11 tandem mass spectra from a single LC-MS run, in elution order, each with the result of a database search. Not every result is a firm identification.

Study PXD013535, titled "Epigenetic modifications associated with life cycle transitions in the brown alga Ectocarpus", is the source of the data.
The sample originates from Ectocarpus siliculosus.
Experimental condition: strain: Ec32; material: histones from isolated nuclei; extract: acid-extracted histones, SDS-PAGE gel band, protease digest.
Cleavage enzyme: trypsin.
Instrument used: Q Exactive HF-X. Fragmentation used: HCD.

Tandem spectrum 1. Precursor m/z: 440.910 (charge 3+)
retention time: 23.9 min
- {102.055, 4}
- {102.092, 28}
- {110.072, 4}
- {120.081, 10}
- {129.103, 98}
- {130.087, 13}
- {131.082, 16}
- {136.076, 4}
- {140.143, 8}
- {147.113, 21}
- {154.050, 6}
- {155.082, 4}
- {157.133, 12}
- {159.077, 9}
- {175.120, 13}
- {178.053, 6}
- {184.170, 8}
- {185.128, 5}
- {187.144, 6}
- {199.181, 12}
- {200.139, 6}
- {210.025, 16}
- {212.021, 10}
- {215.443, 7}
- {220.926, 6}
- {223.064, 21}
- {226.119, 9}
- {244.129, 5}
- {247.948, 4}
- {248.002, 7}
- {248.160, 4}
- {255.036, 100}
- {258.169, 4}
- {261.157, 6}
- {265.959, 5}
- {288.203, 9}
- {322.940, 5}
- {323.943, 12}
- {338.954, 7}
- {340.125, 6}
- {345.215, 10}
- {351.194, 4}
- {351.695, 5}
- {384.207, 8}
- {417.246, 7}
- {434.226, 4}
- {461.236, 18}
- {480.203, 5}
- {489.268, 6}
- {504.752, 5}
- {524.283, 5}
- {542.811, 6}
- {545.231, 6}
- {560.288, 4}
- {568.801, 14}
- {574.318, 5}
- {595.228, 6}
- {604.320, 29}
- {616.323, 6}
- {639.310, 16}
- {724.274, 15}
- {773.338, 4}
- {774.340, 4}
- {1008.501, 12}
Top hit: IAKDEFKEVNK [confident]
Matched intensity: 35%
Annotated peaks: Imm-E at 102.055, Imm-F at 120.081, y1-H2O at 129.103, y1-NH3 at 130.087, y2²⁺ at 131.082, y1 at 147.113, a2 at 157.133, b2 at 185.128, y2-NH3 at 244.129, y2 at 261.157, y4 at 489.268, y8²⁺ at 504.752, y9-NH3²⁺ at 560.288, y9²⁺ at 568.801, y10²⁺ at 604.320, y8 at 1008.501

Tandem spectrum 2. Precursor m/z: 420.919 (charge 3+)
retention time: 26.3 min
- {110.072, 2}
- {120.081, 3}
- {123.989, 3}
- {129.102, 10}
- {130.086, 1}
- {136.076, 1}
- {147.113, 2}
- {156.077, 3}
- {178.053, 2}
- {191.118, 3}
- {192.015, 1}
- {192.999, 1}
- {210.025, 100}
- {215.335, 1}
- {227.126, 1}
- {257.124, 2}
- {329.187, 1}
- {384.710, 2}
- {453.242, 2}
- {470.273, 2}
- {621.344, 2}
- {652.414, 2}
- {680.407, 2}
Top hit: IRAEPLKPVTH [fairly confident]
Matched intensity: 10%
Annotated peaks: Imm-H at 110.072, y1 at 156.077, y4²⁺ at 227.126, y2 at 257.124, y4 at 453.242, b4 at 470.273, a6 at 652.414, b6 at 680.407

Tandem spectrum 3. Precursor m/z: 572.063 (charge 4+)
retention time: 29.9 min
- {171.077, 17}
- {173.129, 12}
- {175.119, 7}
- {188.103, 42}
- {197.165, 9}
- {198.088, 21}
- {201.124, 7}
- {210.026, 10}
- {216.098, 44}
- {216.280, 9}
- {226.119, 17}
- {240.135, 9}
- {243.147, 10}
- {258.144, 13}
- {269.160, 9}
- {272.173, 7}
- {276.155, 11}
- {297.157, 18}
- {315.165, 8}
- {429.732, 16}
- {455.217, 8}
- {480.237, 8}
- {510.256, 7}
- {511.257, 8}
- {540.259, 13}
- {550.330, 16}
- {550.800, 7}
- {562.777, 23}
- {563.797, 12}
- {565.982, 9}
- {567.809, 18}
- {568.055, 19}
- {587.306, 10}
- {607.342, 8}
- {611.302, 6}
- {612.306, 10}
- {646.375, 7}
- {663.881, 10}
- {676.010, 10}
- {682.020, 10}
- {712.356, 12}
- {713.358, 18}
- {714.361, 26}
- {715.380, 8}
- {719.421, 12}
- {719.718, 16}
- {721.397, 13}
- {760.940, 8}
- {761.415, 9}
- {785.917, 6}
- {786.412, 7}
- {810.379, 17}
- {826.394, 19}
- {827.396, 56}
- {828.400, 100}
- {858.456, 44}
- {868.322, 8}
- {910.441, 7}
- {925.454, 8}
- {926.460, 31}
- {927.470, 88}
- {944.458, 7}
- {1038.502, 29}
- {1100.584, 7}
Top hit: KIESEKEDLINKPDEIKEK [confident]
Matched intensity: 21%
Annotated peaks: y2-H2O at 258.144, y2 at 276.155, y7²⁺ at 429.732, b8²⁺ at 480.237, y9²⁺ at 550.800, prec-NH3⁴⁺ at 567.809, prec-NH3⁴⁺ isotope at 568.055, b5 at 587.306, y10²⁺ at 607.342, y5 at 646.375, y11²⁺ at 663.881, y17³⁺ at 682.020, y18³⁺ at 719.718, y12²⁺ at 721.397, y13²⁺ at 785.917, y13²⁺ isotope at 786.412, y7 at 858.456, y9 at 1100.584

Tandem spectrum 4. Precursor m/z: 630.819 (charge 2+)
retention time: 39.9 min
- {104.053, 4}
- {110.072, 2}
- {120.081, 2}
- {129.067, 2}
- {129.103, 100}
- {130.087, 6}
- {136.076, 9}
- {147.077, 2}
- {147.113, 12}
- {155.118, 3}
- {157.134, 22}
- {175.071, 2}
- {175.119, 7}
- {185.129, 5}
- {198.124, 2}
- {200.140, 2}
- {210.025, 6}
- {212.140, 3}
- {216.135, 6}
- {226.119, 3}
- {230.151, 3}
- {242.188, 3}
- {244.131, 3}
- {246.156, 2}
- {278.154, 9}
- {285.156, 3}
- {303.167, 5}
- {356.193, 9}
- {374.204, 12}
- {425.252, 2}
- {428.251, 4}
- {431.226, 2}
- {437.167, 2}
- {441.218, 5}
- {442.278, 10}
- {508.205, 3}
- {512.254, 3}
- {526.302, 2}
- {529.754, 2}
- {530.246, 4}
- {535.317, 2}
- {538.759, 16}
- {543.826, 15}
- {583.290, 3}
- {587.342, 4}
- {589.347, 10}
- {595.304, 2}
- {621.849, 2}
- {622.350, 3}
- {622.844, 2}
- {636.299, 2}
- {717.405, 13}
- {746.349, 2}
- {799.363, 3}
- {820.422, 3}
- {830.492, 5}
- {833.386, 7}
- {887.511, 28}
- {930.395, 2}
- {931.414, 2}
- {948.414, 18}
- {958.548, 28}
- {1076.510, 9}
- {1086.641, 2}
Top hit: ALKDSYAAYMK [confident]
Matched intensity: 53%
Annotated peaks: Imm-M at 104.053, y1-H2O at 129.103, y1-NH3 at 130.087, Imm-Y at 136.076, y1 at 147.113, a2 at 157.134, b2 at 185.129, y2 at 278.154, b4 at 428.251, int DSYA at 437.167, y3 at 441.218, y4 at 512.254, y9-H2O²⁺ at 529.754, y9-NH3²⁺ at 530.246, y9²⁺ at 538.759, y5 at 583.290, y10²⁺ at 595.304, y6 at 746.349, b8 at 820.422, y7 at 833.386, y8-H2O at 930.395, y8 at 948.414, y9 at 1076.510

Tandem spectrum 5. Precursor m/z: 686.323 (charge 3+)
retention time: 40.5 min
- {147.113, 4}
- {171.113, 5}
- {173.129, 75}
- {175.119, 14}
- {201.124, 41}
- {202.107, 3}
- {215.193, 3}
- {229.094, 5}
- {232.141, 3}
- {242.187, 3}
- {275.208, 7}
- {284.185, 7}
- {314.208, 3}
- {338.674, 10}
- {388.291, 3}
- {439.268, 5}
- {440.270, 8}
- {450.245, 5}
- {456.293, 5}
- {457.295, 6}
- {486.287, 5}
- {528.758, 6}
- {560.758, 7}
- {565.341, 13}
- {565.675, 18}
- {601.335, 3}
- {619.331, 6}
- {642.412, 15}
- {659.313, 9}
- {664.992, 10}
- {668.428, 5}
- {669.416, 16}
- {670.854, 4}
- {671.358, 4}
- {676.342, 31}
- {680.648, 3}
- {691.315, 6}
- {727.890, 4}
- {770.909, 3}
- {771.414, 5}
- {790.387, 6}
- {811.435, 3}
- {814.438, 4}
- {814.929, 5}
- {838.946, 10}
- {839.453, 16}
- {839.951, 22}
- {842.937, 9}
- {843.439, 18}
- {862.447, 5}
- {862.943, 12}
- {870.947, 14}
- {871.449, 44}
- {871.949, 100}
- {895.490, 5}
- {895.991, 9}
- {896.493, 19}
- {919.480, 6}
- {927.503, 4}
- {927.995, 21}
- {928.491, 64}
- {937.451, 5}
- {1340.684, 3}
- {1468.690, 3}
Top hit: FGDK[+14.0157]KM[+15.9949]GPGGDFNPEFQR [tentative] / FGDKK[+14.0157]M[+15.9949]GPGGDFNPEFQR [tentative]
Annotated peaks (top candidate): y1 at 175.119, y5²⁺ at 338.674, y3 at 450.245, b11²⁺ at 560.758, y5-NH3 at 659.313, prec-CH4SO³⁺ at 664.992, y5 at 676.342, prec-NH3³⁺ at 680.648, b13²⁺ at 691.315, y6 at 790.387, y7 at 937.451

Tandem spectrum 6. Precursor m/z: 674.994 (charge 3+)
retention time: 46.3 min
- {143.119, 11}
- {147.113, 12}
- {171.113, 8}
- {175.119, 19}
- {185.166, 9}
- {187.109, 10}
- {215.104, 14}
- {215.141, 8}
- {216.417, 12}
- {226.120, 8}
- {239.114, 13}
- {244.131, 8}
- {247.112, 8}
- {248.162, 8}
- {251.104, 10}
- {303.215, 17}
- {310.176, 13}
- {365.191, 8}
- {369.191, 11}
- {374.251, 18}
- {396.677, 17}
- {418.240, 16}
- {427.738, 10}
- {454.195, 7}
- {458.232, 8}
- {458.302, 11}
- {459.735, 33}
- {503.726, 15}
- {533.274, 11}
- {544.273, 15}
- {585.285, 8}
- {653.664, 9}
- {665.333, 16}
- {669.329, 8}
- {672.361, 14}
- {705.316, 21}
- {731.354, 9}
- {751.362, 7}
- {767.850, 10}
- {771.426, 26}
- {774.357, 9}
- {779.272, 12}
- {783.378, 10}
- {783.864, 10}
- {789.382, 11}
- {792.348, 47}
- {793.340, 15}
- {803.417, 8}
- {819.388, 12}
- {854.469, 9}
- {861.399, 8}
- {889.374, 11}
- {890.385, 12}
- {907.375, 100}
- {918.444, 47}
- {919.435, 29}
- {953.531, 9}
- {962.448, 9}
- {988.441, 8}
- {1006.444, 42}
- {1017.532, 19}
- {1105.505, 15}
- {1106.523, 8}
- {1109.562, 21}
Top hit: VDDKTIVM[+15.9949]VVDSGDDDRK [confident]
Matched intensity: 55%
Annotated peaks: y1 at 147.113, a2 at 187.109, b2 at 215.104, int TI at 215.141, int DK at 244.131, int VM[+15.9949] at 247.112, y2 at 303.215, y7²⁺ at 396.677, y3 at 418.240, y8²⁺ at 454.195, b4 at 458.232, b8²⁺ at 459.735, y9²⁺ at 503.726, y4 at 533.274, prec-CH4SO³⁺ at 653.664, prec-NH3³⁺ at 669.329, b6 at 672.361, y6 at 705.316, b7 at 771.426, y14²⁺ at 783.378, y7 at 792.348, b8-CH4SO at 854.469, y8-H2O at 889.374, y8 at 907.375, b9-CH4SO at 953.531, y17²⁺ at 962.448, y9-H2O at 988.441, y9 at 1006.444, b9 at 1017.532, y10 at 1105.505

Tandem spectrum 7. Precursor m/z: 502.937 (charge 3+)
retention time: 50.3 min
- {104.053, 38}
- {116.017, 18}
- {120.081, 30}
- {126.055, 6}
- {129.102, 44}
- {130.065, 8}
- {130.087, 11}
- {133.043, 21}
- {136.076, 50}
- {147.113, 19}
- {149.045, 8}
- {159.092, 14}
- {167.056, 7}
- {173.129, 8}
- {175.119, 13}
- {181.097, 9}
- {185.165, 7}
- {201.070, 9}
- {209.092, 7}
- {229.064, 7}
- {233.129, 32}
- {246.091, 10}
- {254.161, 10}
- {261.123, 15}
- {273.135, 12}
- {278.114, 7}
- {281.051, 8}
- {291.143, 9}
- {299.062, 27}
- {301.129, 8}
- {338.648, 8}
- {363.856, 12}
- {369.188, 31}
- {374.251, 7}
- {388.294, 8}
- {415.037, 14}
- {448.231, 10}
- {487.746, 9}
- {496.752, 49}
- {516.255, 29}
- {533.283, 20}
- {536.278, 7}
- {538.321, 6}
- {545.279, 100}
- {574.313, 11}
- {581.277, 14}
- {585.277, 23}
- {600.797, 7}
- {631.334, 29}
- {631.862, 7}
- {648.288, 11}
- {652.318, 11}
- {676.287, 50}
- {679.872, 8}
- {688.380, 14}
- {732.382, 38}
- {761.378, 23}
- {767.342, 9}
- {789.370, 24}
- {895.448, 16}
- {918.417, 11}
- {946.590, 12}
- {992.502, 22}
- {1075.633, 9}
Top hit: MNWETTLKDLKK [fairly confident]
Matched intensity: 18%
Annotated peaks: Imm-M at 104.053, y1-H2O at 129.102, y1-NH3 at 130.087, y1 at 147.113, Imm-W at 159.092, b2-NH3 at 229.064, b2 at 246.091, y3 at 388.294, y9²⁺ at 538.321, y11-NH3²⁺ at 679.872, y11²⁺ at 688.380, y8 at 946.590, y9 at 1075.633

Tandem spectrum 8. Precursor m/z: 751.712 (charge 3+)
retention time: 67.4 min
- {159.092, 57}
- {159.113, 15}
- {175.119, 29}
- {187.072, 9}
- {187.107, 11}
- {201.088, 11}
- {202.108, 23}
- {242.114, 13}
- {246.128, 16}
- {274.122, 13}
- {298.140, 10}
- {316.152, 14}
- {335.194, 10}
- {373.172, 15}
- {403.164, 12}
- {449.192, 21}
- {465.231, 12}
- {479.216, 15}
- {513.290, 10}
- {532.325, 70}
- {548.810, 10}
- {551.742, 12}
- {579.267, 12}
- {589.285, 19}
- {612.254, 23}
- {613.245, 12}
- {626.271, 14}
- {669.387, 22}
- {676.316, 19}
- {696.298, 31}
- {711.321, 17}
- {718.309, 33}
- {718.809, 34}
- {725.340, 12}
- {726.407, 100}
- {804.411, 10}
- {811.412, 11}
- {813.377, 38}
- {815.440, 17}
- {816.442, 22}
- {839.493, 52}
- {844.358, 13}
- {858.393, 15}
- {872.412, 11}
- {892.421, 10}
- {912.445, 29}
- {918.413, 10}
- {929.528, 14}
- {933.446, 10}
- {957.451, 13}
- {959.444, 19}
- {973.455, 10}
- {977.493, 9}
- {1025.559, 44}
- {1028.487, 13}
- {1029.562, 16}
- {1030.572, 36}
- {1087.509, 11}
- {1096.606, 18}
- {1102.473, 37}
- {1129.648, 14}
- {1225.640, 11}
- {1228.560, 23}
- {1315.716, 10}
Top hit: SGPMNKGDGIAEAWLGHPIFR [confident]
Matched intensity: 42%
Annotated peaks: Imm-W at 159.092, y1 at 175.119, int AE at 201.088, b3 at 242.114, y5²⁺ at 335.194, y8²⁺ at 513.290, y4 at 532.325, y9²⁺ at 548.810, b12²⁺ at 579.267, y5 at 669.387, y6 at 726.407, y15-NH3²⁺ at 811.412, y7 at 839.493, b9 at 844.358, b10 at 957.451, y8 at 1025.559, b11 at 1028.487, y9 at 1096.606, y10 at 1225.640, b13 at 1228.560

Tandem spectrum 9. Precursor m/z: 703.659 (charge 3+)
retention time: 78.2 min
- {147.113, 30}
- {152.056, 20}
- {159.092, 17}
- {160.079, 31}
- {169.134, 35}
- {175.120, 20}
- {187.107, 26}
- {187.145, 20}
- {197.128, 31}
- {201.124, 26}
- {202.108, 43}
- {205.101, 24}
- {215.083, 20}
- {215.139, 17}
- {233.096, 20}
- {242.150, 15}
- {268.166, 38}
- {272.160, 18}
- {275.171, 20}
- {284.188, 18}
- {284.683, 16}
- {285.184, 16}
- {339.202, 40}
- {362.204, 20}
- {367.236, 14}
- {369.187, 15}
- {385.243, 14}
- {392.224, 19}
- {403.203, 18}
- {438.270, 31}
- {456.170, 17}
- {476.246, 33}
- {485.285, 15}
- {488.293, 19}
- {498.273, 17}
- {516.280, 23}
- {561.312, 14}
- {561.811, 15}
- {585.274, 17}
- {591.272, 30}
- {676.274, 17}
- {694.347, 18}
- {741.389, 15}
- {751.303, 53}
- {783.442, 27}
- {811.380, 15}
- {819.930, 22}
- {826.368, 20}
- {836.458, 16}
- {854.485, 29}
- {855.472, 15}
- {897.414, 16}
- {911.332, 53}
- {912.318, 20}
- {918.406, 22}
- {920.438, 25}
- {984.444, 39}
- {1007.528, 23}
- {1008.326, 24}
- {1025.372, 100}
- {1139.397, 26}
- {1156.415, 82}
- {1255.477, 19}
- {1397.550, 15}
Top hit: MTLGLPVAAVMNC[+57.0215]C[+57.0215]DNSGAK [confident]
Matched intensity: 61%
Annotated peaks: y1 at 147.113, int PV-CO at 169.134, int TL-CO at 187.145, int PV at 197.128, y2-NH3 at 201.124, a2 at 205.101, b2-H2O at 215.083, int TL at 215.139, b2 at 233.096, int VAA at 242.150, int GLP at 268.166, int TLG at 272.160, y3 at 275.171, int PVAA at 339.202, y4 at 362.204, int GLPV at 367.236, int TLGL at 385.243, b4 at 403.203, int PVAAV at 438.270, y8²⁺ at 456.170, y5 at 476.246, b5-H2O at 498.273, b5 at 516.280, y6 at 591.272, y7 at 751.303, b8 at 783.442, b9 at 854.485, y8 at 911.332, y9 at 1025.372, y10-NH3 at 1139.397, y10 at 1156.415, y11 at 1255.477, y13 at 1397.550

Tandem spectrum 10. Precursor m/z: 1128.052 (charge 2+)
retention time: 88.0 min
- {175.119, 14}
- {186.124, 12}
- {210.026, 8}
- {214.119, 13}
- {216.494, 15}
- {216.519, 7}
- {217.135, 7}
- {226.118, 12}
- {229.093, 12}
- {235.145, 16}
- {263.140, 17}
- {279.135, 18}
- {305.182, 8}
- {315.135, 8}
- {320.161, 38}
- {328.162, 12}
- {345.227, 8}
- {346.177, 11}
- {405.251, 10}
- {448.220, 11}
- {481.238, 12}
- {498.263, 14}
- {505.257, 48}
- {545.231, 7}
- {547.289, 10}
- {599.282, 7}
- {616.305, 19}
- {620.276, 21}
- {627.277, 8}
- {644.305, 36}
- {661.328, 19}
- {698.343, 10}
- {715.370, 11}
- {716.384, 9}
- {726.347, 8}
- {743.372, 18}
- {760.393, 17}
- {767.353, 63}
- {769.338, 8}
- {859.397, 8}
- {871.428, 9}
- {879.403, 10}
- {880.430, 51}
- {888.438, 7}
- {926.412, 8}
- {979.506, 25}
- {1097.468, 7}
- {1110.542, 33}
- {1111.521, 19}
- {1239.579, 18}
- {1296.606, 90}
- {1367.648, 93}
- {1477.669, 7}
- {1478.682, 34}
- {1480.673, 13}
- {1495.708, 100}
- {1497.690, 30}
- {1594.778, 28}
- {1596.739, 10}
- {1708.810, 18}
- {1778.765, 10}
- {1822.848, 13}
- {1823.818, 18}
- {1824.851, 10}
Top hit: VYGLNNVQAGEMVIFDC[+57.0215]GLR [confident]
Matched intensity: 71%
Annotated peaks: y1 at 175.119, int NV-CO at 186.124, int NV at 214.119, int NN at 229.093, a2 at 235.145, b2 at 263.140, b3 at 320.161, int NNV at 328.162, y3 at 345.227, int YGLN at 448.220, y4 at 505.257, b5 at 547.289, y5 at 620.276, b6-NH3 at 644.305, b6 at 661.328, b7-NH3 at 743.372, b7 at 760.393, y6 at 767.353, b8-NH3 at 871.428, y7 at 880.430, y8 at 979.506, y9 at 1110.542, y10 at 1239.579, y11 at 1296.606, y12 at 1367.648, y13-H2O at 1477.669, y13-NH3 at 1478.682, y13 at 1495.708, y14 at 1594.778, y15 at 1708.810, y16 at 1822.848

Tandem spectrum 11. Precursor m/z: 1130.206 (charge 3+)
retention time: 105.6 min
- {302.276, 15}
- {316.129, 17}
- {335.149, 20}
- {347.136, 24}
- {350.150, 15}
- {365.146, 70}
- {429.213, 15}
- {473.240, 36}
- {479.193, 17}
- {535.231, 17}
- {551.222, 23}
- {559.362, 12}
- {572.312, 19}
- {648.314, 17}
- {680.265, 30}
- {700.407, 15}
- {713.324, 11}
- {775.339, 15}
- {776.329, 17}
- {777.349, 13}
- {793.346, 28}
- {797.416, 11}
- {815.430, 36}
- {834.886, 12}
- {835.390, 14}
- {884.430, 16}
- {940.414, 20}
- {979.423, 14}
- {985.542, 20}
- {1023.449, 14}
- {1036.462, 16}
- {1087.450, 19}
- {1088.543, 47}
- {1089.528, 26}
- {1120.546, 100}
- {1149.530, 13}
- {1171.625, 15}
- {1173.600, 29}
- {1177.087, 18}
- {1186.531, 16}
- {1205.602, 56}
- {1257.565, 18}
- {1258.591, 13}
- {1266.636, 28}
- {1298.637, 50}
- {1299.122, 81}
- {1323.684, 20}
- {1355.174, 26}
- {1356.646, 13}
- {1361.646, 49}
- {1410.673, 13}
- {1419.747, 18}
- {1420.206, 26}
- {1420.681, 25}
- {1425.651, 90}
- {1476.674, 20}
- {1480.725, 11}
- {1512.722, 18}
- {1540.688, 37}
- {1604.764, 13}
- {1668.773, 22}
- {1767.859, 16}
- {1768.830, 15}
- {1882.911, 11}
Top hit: NSYWELWGLPLFDVKDPAAVM[+15.9949]YELAEC[+57.0215]R [confident]
Matched intensity: 76%
Annotated peaks: int WE at 316.129, y2 at 335.149, b3-H2O at 347.136, int YW at 350.150, b3 at 365.146, int WEL at 429.213, int PLFD at 473.240, int YWE at 479.193, y4 at 535.231, b4 at 551.222, int PLFDV at 572.312, y5 at 648.314, b5 at 680.265, int PLFDVK at 700.407, y12²⁺ at 713.324, b6-H2O at 775.339, b6-NH3 at 776.329, y6 at 777.349, b6 at 793.346, y14²⁺ at 834.886, y14²⁺ isotope at 835.390, y15²⁺ at 884.430, y7 at 940.414, b7 at 979.423, b8 at 1036.462, y8 at 1087.450, y19-CH4SO²⁺ at 1088.543, y19²⁺ at 1120.546, b9 at 1149.530, y21-CH4SO²⁺ at 1173.600, y20²⁺ at 1177.087, y9 at 1186.531, y21²⁺ at 1205.602, y10 at 1257.565, y22-CH4SO²⁺ at 1266.636, y22²⁺ at 1298.637, y23²⁺ at 1355.174, y12-CH4SO at 1361.646, y24-H2O²⁺ at 1410.673, y12 at 1425.651, y13-CH4SO at 1476.674, y25²⁺ at 1512.722, y13 at 1540.688, b13-NH3 at 1604.764, y14 at 1668.773, y15 at 1767.859